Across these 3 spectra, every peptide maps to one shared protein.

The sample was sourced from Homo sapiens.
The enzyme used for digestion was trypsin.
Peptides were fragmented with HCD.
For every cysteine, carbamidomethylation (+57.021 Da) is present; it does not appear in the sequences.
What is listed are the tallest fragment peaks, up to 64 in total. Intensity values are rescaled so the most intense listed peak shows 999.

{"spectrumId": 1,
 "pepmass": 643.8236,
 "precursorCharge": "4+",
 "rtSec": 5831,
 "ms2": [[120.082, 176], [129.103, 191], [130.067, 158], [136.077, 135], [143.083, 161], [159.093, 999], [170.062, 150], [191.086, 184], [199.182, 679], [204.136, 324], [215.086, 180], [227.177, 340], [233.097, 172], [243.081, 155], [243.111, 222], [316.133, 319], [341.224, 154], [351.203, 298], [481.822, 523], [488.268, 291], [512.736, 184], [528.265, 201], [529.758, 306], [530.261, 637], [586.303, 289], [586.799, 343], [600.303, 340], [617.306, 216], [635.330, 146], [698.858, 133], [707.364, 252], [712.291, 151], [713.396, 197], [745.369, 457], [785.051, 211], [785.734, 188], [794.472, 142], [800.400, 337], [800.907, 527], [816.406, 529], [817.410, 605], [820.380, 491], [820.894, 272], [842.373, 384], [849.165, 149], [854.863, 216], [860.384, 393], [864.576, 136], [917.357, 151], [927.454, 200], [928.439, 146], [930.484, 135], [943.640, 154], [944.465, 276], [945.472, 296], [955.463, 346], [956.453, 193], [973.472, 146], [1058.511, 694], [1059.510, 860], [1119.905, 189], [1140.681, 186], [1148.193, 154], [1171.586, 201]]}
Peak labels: y2 at 204.14; y3 at 351.20; y4 at 488.27; y5 at 617.31; y6 at 745.37; y7 at 816.41; y8 at 944.47; y9 at 1058.51; y9^2 at 529.76; y10 at 1171.59; y10^2 at 586.30; y12^2 at 707.36; y13^2 at 800.40; b8 at 860.38; b9 at 973.47; y1-H2O at 129.10; y8-NH3 at 927.45; y12-NH3^2 at 698.86; b2-H2O at 243.08; b5-H2O^2 at 243.11; b8-H2O at 842.37; b9-H2O at 955.46; b9-NH3 at 956.45; a2 at 233.10; a9 at 945.47; int(LI-CO) at 199.18; int(LI) at 227.18; int(WE) at 316.13; immonium F at 120.08; immonium W at 159.09; y10^2 M+1 at 586.80; y13^2 M+1 at 800.91; y9 M+1 at 1059.51
Top hit: [Acetyl]-SMGGKEDLIWELLNQAQEHFGK
Match probability: 99%
Next best: none

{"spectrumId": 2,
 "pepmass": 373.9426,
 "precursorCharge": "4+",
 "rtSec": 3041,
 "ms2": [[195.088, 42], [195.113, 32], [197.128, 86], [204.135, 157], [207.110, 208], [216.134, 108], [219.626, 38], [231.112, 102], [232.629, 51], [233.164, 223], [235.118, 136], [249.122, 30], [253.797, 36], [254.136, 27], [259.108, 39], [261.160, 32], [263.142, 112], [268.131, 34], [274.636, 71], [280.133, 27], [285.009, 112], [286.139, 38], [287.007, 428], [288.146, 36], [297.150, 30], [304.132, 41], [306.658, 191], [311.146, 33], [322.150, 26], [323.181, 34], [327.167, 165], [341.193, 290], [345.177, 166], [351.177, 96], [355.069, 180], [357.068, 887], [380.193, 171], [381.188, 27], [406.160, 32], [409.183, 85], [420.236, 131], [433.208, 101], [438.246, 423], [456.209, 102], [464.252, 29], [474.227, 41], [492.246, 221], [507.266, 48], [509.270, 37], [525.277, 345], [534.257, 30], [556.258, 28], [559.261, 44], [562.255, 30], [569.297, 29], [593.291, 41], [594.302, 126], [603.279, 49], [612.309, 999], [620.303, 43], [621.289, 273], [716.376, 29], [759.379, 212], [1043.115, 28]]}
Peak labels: y2 at 204.14; y3 at 341.19; y4 at 438.25; y4^2 at 219.63; y5 at 525.28; y5^2 at 263.14; y6 at 612.31; y6^2 at 306.66; y7 at 759.38; y7^2 at 380.19; y7^3 at 253.80; b2 at 216.13; b3 at 345.18; b4 at 492.25; b5 at 621.29; b5^2 at 311.15; y3-H2O at 323.18; y4-H2O at 420.24; y5-H2O at 507.27; y5-H2O^2 at 254.14; y6-H2O at 594.30; b3-H2O at 327.17; b5-H2O at 603.28; a4 at 464.25; a5 at 593.29; int(HG) at 195.09; int(LF-CO) at 233.16; int(PH) at 235.12; int(LF) at 261.16; int(SPH) at 322.15; int(EFQ[Deamidated]) at 406.16; int(SSPH) at 409.18; int(KEFQ[Deamidated]) at 534.26
Top hit: SKEFQ[Deamidated]LFSSPHGK
Match probability: 95%
Next best: SKEFQLFSSPHGK at M+1 [5%]

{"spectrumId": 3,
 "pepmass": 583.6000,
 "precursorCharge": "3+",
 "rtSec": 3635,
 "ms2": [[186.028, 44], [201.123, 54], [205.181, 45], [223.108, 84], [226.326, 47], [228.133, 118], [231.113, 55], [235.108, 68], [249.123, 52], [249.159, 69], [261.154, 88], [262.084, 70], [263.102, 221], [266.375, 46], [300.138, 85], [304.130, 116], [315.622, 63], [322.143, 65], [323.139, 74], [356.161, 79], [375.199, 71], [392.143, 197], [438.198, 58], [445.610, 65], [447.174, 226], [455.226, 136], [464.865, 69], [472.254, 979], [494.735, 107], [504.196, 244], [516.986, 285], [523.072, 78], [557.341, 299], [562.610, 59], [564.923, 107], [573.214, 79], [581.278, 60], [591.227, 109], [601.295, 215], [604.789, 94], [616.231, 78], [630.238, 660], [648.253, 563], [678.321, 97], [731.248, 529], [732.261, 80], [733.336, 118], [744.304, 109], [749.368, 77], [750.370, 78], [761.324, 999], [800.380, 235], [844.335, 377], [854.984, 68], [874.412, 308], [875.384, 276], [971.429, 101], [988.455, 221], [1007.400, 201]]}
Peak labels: y2 at 261.15; y3 at 375.20; y4 at 472.25; y5 at 601.30; y7 at 874.41; y8^2 at 494.74; b3 at 447.17; b4 at 504.20; b5 at 591.23; b6 at 648.25; b7 at 761.32; b8 at 875.38; b9 at 988.46; y4-NH3 at 455.23; y6-NH3 at 744.30; b5-H2O at 573.21; b6-H2O at 630.24; b9-NH3 at 971.43; a7 at 733.34; int(LN) at 228.13
Top hit: [Acetyl]-LCMGSGLNLCEPNNK
Match probability: 99%
Next best: none

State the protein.
Serotransferrin (TF, P02787).

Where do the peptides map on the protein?
SMGGKEDLIWELLNQAQEHFGK (274-295), SKEFQLFSSPHGK (298-310), LCMGSGLNLCEPNNK (516-530).

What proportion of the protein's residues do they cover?
7% of the sequence (50 out of 698 residues).